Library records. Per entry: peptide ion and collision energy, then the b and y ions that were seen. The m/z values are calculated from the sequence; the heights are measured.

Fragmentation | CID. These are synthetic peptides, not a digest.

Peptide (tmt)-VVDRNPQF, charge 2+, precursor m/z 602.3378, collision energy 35
294.1448 [0.037] y2
329.2386 [0.333] b1
350.2212 [0.426] b4(2+)
391.1976 [0.185] y3
407.2426 [0.722] b5(2+)
428.3070 [0.167] b2
455.7690 [0.167] b6(2+)
505.2405 [0.074] y4
519.7983 [0.574] b7(2+)
543.3340 [1.000] b3
661.3416 [0.759] y5
699.4351 [0.130] b4
776.3686 [0.148] y6
813.4780 [0.148] b5
875.4370 [0.519] y7

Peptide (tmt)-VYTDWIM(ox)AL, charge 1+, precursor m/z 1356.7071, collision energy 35
492.3019 [0.060] b2
593.3496 [0.070] b3
708.3766 [0.920] b4
894.4559 [0.560] b5
1007.5400 [1.000] b6
1028.4757 [0.030] y8
1154.5753 [0.370] b7
1225.6124 [0.580] b8

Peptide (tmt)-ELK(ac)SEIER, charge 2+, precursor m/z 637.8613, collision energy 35
304.1616 [0.030] y2
359.2128 [0.370] b1
365.2209 [0.030] b4(2+)
402.2165 [0.010] y6(2+)
417.2456 [0.480] y3
458.7585 [0.020] y7(2+)
472.2969 [0.240] b2
546.2882 [0.070] y4
550.8055 [0.030] b7(2+)
633.3203 [0.050] y5
642.4024 [0.290] b3
729.4344 [0.220] b4
803.4258 [0.280] y6
858.4770 [1.000] b5
916.5098 [0.450] y7
971.5611 [0.420] b6
1100.6036 [0.830] b7

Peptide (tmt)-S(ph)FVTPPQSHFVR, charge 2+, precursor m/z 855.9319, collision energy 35
387.2063 [0.010] y6(2+)
397.1686 [0.060] b1
421.2558 [0.020] y3
534.7829 [0.020] y9(2+)
544.2370 [0.020] b2
558.3147 [0.050] y4
643.3054 [0.160] b3
645.3467 [0.050] y5
657.8513 [0.020] y11(2+)
719.3419 [0.030] b10(2+)
744.3531 [0.030] b4
768.8761 [0.130] b11(2+)
841.4058 [0.040] b5
870.4581 [0.020] y7
967.5108 [1.000] y8
1066.5172 [0.010] b7
1068.5585 [0.200] y9
1167.6270 [0.060] y10
1314.6953 [0.090] y11
1437.6765 [0.040] b10
1536.7450 [0.060] b11

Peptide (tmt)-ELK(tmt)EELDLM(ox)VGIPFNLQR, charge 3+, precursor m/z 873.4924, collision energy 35
359.2128 [0.040] b1
479.8023 [0.080] b4(2+)
530.3045 [0.080] y4
544.3236 [0.200] b5(2+)
600.8657 [0.080] b6(2+)
658.3791 [1.000] b7(2+)
714.9211 [0.240] b8(2+)
774.4257 [0.960] y6
788.4388 [0.640] b9(2+)
829.5547 [0.120] b3
830.9400 [0.040] y14(2+)
837.9731 [0.360] b10(2+)
887.5098 [0.080] y7
923.0258 [0.720] b12(2+)
944.5312 [0.440] y8
1043.5996 [0.240] y9
1045.0864 [0.120] b14(2+)
1158.6499 [0.040] b16(2+)
1190.6350 [0.080] y10
1200.7240 [0.120] b6
1222.6792 [0.080] b17(2+)
1303.7191 [0.200] y11
1315.7510 [0.040] b7

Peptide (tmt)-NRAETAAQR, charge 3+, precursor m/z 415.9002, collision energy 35
175.1190 [0.240] y1
250.6608 [0.190] b2(2+)
273.6534 [0.040] y5(2+)
286.1793 [0.070] b3(2+)
303.1775 [0.060] y2
338.1747 [0.410] y6(2+)
344.2131 [0.080] b1
350.7006 [0.380] b4(2+)
374.2146 [0.260] y3
401.2245 [0.470] b5(2+)
436.7430 [0.260] b6(2+)
445.2518 [0.270] y4
451.7438 [0.020] y8(2+)
472.2616 [0.910] b7(2+)
500.3142 [0.030] b2
536.2908 [1.000] b8(2+)
546.2994 [0.650] y5
675.3420 [0.100] y6
746.3792 [0.060] y7
872.4788 [0.020] b6
943.5159 [0.040] b7

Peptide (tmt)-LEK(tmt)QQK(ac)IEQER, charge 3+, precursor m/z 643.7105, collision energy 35
304.1616 [0.020] y2
343.2543 [0.090] b1
415.2810 [0.120] b3(2+)
432.2201 [0.240] y3
472.2969 [0.150] b2
479.3103 [0.140] b4(2+)
486.7591 [0.020] y7(2+)
543.3396 [0.220] b5(2+)
561.2627 [0.130] y4
628.3923 [0.570] b6(2+)
674.3468 [0.150] y5
684.9344 [0.360] b7(2+)
729.4173 [0.210] y9(2+)
749.4557 [0.490] b8(2+)
793.9386 [0.340] y10(2+)
813.4850 [0.360] b9(2+)
829.5547 [0.020] b3
844.4523 [0.140] y6
878.0063 [1.000] b10(2+)
957.6133 [0.030] b4
972.5109 [0.070] y7
1085.6719 [0.030] b5
1100.5695 [0.060] y8
1255.7775 [0.010] b6

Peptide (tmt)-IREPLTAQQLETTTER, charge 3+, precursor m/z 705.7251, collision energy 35
250.1813 [0.050] b2(2+)
304.1616 [0.020] y2
314.7026 [0.110] b3(2+)
343.2543 [0.040] b1
363.2290 [0.030] b4(2+)
405.2092 [0.060] y3
419.7710 [0.080] b5(2+)
470.2949 [0.170] b6(2+)
489.2485 [0.020] y8(2+)
499.3554 [0.040] b2
506.2569 [0.400] y4
553.2778 [0.030] y9(2+)
569.8427 [0.830] b8(2+)
607.3046 [0.640] y5
628.3979 [0.070] b3
633.8720 [1.000] b9(2+)
639.3203 [0.020] y11(2+)
690.4141 [0.340] b10(2+)
725.4507 [0.010] b4
736.3472 [0.700] y6
754.9354 [0.450] b11(2+)
805.4592 [0.210] b12(2+)
838.5348 [0.120] b5
849.4312 [0.660] y7
855.9830 [0.080] b13(2+)
886.9605 [0.080] y15(2+)
906.5068 [0.050] b14(2+)
939.5825 [0.080] b6
971.0281 [0.540] b15(2+)
977.4898 [0.330] y8
1010.6196 [0.170] b7
1105.5483 [0.130] y9
1138.6782 [0.130] b8
1176.5854 [0.100] y10
1266.7367 [0.050] b9
1277.6332 [0.040] y11
1379.8208 [0.010] b10
1487.7700 [0.090] y13
1508.8634 [0.010] b11

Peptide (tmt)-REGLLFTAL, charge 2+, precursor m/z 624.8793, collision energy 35
203.1390 [0.030] y2
304.1867 [0.010] y3
343.2133 [0.030] b4(2+)
386.2713 [0.120] b1
399.7554 [0.100] b5(2+)
451.2551 [0.020] y4
473.2896 [0.270] b6(2+)
515.3139 [0.470] b2
523.8134 [0.960] b7(2+)
559.3320 [1.000] b8(2+)
572.3354 [0.020] b3
685.4194 [0.060] b4
798.5035 [0.150] b5
945.5719 [0.230] b6
1046.6196 [0.070] b7
1117.6567 [0.050] b8

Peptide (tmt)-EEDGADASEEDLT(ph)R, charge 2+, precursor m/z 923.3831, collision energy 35
359.2128 [0.090] b1
465.1842 [0.010] y7(2+)
469.2170 [0.070] y3
488.2554 [0.090] b2
558.2162 [0.030] y9(2+)
584.2440 [0.070] y4
593.7348 [0.040] y10(2+)
603.2823 [1.000] b3
660.3038 [0.040] b4
679.7590 [0.010] y12(2+)
713.2866 [0.030] y5
731.3409 [0.070] b5
744.2803 [0.050] y13(2+)
842.3292 [0.180] y6
846.3679 [0.810] b6
1000.3983 [0.310] y8
1004.4370 [0.040] b8
1115.4253 [0.050] y9
1133.4796 [0.510] b9
1186.4624 [0.050] y10
1243.4838 [0.400] y11
1262.5222 [0.120] b10
1358.5107 [0.050] y12
1377.5491 [0.480] b11
1487.5533 [0.020] y13
1490.6332 [0.110] b12
1671.6472 [0.040] b13

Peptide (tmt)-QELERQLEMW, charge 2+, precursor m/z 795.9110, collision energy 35
336.1376 [0.030] y2
358.2288 [0.080] b1
443.2532 [0.070] b5(2+)
487.2714 [0.150] b2
507.2825 [0.110] b6(2+)
563.8245 [0.130] b7(2+)
578.2643 [0.020] y4
600.3555 [0.110] b3
617.3002 [0.020] y9(2+)
628.3458 [1.000] b8(2+)
693.8661 [0.520] b9(2+)
706.3229 [0.020] y5
729.3980 [0.180] b4
862.4240 [0.150] y6
885.4991 [0.050] b5
991.4666 [0.050] y7
1013.5577 [0.020] b6
1104.5507 [0.130] y8
1126.6418 [0.040] b7
1233.5933 [0.080] y9
1255.6843 [0.090] b8
1386.7249 [0.030] b9

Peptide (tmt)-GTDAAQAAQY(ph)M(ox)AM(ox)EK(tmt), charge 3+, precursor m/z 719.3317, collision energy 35
326.6805 [0.077] y3(2+)
362.1991 [0.038] y4(2+)
376.2757 [0.788] y1
388.2393 [0.038] b2
435.7168 [0.192] y5(2+)
503.2663 [0.096] b3
505.3183 [0.635] y2
557.2316 [0.327] y6(2+)
574.3034 [0.346] b4
621.2609 [0.692] y7(2+)
645.3405 [0.846] b5
652.3537 [0.635] y3
656.7794 [1.000] y8(2+)
692.2980 [0.558] y9(2+)
723.3909 [0.038] y4
756.3273 [0.058] y10(2+)
773.3991 [0.481] b6
827.3644 [0.173] y12(2+)
844.4362 [0.750] b7
870.4263 [0.442] y5
884.8779 [0.019] y13(2+)
915.4733 [0.769] b8
935.4017 [0.038] y14(2+)
1043.5319 [0.462] b9
1113.4559 [0.308] y6
1241.5145 [0.115] y7
1286.5615 [0.154] b10
1312.5516 [0.038] y8
1433.5969 [0.077] b11
1504.6340 [0.058] b12